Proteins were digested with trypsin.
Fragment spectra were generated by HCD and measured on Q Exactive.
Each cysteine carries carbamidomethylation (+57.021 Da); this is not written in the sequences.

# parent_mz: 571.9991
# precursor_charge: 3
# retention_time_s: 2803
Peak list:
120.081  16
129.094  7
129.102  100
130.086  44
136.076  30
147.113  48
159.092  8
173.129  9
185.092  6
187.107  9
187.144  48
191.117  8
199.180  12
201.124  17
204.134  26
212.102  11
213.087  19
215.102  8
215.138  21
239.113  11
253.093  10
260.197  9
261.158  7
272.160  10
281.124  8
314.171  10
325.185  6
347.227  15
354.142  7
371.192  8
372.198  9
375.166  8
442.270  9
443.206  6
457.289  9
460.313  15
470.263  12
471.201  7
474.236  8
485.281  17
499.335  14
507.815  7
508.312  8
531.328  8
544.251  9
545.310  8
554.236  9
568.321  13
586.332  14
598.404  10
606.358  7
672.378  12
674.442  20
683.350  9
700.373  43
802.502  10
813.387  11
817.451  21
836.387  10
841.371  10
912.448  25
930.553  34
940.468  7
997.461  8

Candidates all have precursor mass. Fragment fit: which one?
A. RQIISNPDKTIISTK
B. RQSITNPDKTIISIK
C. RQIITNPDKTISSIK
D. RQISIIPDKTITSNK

Option B, RQSITNPDKTIISIK. Matched b and y fragment ions: 1 for A, 11 for B, 3 for C and 3 for D.

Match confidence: 99%
Identified fragments:
* 147.113 = y1
* 260.197 = y2
* 347.227 = y3
* 460.313 = y4
* 674.442 = y6
* 507.815 = y9^2
* 372.198 = b3
* 485.281 = b4
* 586.332 = b5
* 700.373 = b6
* 912.448 = b8
* 129.102 = y1-H2O
* 130.086 = y1-NH3
* 606.358 = y11-H2O^2
* 568.321 = b5-H2O
* 683.350 = b6-NH3
* 457.289 = a4
* 672.378 = a6
* 508.312 = y9^2 13C